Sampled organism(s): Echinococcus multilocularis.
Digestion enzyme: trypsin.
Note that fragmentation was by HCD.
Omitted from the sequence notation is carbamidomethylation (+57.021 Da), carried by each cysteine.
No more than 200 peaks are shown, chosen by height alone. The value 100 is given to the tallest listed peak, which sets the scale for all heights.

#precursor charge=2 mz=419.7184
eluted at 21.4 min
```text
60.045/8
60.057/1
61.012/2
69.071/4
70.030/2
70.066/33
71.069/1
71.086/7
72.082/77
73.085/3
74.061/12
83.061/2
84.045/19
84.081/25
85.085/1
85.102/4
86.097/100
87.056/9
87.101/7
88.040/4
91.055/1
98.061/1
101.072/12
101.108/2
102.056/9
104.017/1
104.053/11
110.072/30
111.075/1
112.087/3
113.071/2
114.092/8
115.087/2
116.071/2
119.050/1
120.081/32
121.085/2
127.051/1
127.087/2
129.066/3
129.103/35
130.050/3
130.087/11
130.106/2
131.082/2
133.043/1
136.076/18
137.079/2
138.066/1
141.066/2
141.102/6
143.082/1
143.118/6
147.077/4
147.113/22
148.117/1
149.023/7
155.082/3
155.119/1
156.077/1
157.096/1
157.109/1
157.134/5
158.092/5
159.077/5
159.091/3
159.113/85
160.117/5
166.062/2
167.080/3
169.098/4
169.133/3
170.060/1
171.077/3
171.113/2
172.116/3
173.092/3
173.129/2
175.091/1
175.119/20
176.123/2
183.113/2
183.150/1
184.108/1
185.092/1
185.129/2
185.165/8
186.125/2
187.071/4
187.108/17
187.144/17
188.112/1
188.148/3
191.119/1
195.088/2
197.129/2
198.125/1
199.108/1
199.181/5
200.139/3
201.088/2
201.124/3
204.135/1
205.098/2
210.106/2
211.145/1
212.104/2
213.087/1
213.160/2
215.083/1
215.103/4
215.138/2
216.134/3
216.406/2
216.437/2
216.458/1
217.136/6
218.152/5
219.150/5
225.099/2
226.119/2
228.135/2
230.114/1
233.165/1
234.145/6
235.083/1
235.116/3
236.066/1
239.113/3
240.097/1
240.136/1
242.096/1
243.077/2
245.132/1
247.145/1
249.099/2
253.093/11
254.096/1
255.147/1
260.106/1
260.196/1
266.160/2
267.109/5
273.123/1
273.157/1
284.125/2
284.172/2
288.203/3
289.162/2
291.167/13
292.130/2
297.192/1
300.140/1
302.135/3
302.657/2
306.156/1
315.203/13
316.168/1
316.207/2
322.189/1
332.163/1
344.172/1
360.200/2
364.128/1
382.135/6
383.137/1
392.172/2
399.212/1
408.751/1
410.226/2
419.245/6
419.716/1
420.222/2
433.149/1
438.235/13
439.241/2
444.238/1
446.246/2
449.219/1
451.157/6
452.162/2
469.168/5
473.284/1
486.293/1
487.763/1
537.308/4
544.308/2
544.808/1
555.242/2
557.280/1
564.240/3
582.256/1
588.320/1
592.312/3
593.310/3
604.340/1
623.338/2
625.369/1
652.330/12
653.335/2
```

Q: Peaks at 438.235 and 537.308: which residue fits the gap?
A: For a gap of 99.073, the match is valine (V), with residue mass 99.068.

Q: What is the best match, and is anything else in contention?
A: SVDVFGSK, 0.99

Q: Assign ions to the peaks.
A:
a1	60.045
immonium V	72.082
immonium V iso1	73.085
immonium K-NH3	84.081
immonium K-NH3 iso1	85.085
immonium D	88.040
immonium K	101.108
immonium F	120.081
immonium F iso1	121.085
y1-H2O	129.103
y1-NH3	130.087
y1-H2O iso1	130.106
y1	147.113
y1 iso1	148.117
a2	159.113
a2 iso1	160.117
b2-H2O	169.098
b2	187.108
b2 iso1	188.112
y2-H2O	216.134
y2	234.145
y3-H2O	273.157
b3-H2O	284.125
y3	291.167
FGS internal	292.130
b3	302.135
precursor++	419.716
y4-H2O	420.222
y4	438.235
y4 iso1	439.241
y5	537.308
y6	652.330
y6 iso1	653.335

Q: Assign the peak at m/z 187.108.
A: It is b2 at m/z 187.108: the first 2 residues (SV), charge 1+.

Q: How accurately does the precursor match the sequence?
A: Compared with the calculated m/z (419.7189), the error amounts to -1.2 ppm.